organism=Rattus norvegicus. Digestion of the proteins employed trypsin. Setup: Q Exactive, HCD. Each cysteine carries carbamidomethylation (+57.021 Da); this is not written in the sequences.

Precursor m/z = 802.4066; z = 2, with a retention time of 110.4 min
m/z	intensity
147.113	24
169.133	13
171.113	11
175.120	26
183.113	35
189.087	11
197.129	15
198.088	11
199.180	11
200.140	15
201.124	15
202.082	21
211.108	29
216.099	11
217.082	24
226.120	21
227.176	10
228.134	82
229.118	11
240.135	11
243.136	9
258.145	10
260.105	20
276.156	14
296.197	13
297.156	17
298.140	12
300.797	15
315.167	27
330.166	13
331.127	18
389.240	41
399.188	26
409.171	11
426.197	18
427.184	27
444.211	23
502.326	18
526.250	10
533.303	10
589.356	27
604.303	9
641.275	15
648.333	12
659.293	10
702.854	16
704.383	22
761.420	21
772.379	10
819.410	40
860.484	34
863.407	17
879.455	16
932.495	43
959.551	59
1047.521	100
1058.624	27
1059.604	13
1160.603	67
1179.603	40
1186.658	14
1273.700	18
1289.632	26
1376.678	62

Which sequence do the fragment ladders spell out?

Since the precursor at m/z 802.4066 has charge 2+, its neutral mass is 1602.799 Da.

y ions read from the C-terminal end; the starting point is water plus a proton (19.018):
y1 147.113: +128.095 = K
y2 276.156: +129.043 = E
y3 389.240: +113.084 = L/I
y4 502.326: +113.086 = L/I
y5 589.356: +87.030 = S
y6 704.383: +115.027 = D
y7 819.410: +115.027 = D
y8 932.495: +113.085 = L/I
y9 1047.521: +115.026 = D
y10 1160.603: +113.082 = L/I
y12 1376.678: +216.075 = a gap that may be D + T, or E + S (this step gives no order)
What is left from the last y ion to MH+: 227.13 = a gap that may be A + R, or L/I + N, or Q + V (this step gives no order)

b ions, from the N-terminus, starting at a proton (1.007):
b2 228.134: +227.127 = a gap that may be A + R, or L/I + N, or Q + V (this step gives no order)
b3 315.167: +87.033 = S
b4 444.211: +129.044 = E

Reading, N- to C-terminus: [227.127 Da]SELDLDDSLLEK (unresolved stretches are given as masses). Leu and Ile weigh the same, so both are written L.

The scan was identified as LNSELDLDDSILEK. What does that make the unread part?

227.127 Da is LN, whose residues add up to 227.127.
Calculated mass 1602.799 Da; observed 1602.799 Da.

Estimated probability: 0.99
What each peak is: y9 1047.521; b2 228.134; y10 1160.603; y12 1376.678; y8 932.495; y3 389.240; y7 819.410; internal SI-H2O 183.113; b2-NH3 211.108; b4-NH3 427.184; y5 589.356; b3 315.167; y1 147.113; internal SE 217.082; b4 444.211; y6 704.383; internal NS 202.082; b4-H2O 426.197; y4 502.326; internal NSE 331.127; b3-H2O 297.156; internal SI 201.124; a2 200.140; y2 276.156; internal SEL 330.166; b3-NH3 298.140; internal SE-CO 189.087; internal LD 229.118; internal IL-CO 199.180; y2-H2O 258.145; internal IL 227.176; internal EL 243.136
Looks chimeric with: AMGASQVVVIDLSASR (2+, m/z 802.43): y1 175.120; b3 260.105; y5 533.303; y6 648.333; y7 761.420; y8 860.484; y9 959.551; y10 1058.624